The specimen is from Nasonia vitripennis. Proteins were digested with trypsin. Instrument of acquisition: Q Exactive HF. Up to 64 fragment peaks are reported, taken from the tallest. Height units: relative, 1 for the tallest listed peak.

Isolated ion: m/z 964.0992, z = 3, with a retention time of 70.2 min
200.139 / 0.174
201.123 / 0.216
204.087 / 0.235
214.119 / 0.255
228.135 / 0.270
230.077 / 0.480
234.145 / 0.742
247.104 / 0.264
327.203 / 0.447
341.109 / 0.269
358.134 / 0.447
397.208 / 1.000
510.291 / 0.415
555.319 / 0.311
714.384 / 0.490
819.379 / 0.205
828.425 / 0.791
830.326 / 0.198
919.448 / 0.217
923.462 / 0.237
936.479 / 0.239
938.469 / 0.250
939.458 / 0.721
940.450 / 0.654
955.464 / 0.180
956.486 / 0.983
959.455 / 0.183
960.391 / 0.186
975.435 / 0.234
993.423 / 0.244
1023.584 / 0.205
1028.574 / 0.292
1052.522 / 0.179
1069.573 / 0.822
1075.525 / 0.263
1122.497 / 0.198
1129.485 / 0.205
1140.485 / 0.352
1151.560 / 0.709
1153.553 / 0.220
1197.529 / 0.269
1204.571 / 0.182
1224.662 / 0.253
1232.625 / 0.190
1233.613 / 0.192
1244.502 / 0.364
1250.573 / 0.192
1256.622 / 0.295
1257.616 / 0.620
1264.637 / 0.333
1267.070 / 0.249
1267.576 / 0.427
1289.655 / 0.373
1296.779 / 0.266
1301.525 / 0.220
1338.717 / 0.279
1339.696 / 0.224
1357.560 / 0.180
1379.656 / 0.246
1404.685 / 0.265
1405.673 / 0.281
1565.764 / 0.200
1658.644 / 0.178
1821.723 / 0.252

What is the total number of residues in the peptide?
A total of 25 residues.

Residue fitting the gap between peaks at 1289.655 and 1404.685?
The spacing of 115.030 matches aspartate (D), whose residue mass is 115.027.

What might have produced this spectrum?
DNQPLNHSSFGC[Carbamidomethyl]EDGYIQNGFIYSK, probability 99%

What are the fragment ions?
int LN-28 200.14
int LN 228.14
b2 230.08
y2 234.15
b3-17 341.11
b3 358.13
y3 397.21
y4 510.29
y6 714.38
b7 819.38
y7 828.43
y8-18 938.47
y8-17 939.46
y8 956.49
b9-18 975.44
b9 993.42
y9-17 1052.52
y9 1069.57
b10-18 1122.50
b10 1140.49
b11 1197.53
y10 1232.63
y22^2+ 1267.07
y22^2+ iso1 1267.58
y11 1289.66
b12 1357.56
y12 1404.69
b15 1658.64
b16 1821.72

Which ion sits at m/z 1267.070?
The peak at m/z 1267.070 is y22^2+: the last 22 residues (PLNHSSFGCEDGYIQNGFIYSK), charge 2+.